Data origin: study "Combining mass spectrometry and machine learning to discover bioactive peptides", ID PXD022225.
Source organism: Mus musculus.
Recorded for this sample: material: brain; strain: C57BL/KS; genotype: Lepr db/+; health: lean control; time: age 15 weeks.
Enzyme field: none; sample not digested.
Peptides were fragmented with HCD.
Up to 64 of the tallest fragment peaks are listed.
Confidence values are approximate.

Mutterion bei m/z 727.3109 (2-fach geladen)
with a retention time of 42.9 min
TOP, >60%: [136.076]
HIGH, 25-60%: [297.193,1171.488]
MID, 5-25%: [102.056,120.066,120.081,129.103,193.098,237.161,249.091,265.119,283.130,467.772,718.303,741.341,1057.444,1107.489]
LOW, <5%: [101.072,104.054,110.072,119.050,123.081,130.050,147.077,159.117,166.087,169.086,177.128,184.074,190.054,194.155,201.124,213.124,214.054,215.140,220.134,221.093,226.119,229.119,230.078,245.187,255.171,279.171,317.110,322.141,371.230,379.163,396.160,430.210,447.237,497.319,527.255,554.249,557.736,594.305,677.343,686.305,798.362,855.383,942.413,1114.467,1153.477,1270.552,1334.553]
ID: KGNFFM(ox)GGSDGGYT (confidence 99%)
Intensity explained: 64%; Protein: DAZ-associated protein 2 (Dazap2, Q9DCP9); Position in protein: 153-166; Protein's organism: Mus musculus
Fragment annotation:
- 102.056: y1-H2O
- 104.054: Imm-M
- 120.066: y1
- 120.081: Imm-F
- 136.076: Imm-Y
- 193.098: internal GY-CO
- 221.093: internal GY
- 230.078: internal DGG
- 265.119: y2-H2O
- 283.130: y2
- 317.110: internal GGSD
- 322.141: y3-H2O
- 379.163: y4-H2O
- 430.210: b4-NH3
- 447.237: b4
- 557.736: b11²⁺
- 594.305: b5
- 677.343: b6-CH4SO
- 718.303: prec-H2O²⁺
- 741.341: b6
- 798.362: b7
- 855.383: b8
- 942.413: b9
- 1057.444: b10
- 1107.489: b12-CH4SO
- 1114.467: b11
- 1153.477: b12-H2O
- 1171.488: b12
- 1270.552: b13-CH4SO
- 1334.553: b13